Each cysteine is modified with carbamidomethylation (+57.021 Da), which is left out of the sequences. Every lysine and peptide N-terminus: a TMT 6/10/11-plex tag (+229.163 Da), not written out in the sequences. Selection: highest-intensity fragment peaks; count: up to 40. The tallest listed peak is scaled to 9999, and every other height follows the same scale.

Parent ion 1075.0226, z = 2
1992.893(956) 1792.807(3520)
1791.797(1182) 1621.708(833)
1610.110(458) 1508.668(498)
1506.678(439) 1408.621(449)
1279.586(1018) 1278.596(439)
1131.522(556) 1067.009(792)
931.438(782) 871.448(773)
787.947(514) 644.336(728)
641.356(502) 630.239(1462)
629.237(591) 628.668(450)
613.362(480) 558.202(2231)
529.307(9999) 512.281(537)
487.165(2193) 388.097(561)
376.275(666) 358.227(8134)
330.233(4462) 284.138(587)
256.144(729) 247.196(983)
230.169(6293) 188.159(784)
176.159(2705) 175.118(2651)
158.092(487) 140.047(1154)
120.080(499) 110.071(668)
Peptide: QPWTEFAESAEDGPTVR (confidence 99%)
PTMs: only the fixed ones
Theoretical neutral mass: 2148.0327 Da
Explained intensity: 63%
Backbone bonds with an ion: 8 of 16
Protein: Beta-ureidopropionase (NEMVEDRAFT_v1g211696, A7SG03)
Explained peaks:
- 120.080: F immonium
- 158.092: y1-17
- 175.118: y1
- 230.169: cleaved tag
- 256.144: int(PW-28)
- 284.138: int(PW)
- 330.233: a1
- 358.227: b1
- 512.281: y5-17
- 529.307: y5
- 613.362: a3
- 641.356: b3
- 644.336: y6
- 871.448: b5
- 931.438: y9
- 1131.522: y11
- 1278.596: y12
- 1508.668: y14
- 1791.797: y16

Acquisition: The sample derives from Nematostella vectensis. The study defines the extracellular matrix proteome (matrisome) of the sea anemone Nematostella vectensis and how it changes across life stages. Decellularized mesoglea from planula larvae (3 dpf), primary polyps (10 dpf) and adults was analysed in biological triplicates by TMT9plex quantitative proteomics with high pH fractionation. Recorded for this sample: material: decellularized mesoglea (extracellular matrix). The protease used was trypsin. The instrument was Q Exactive.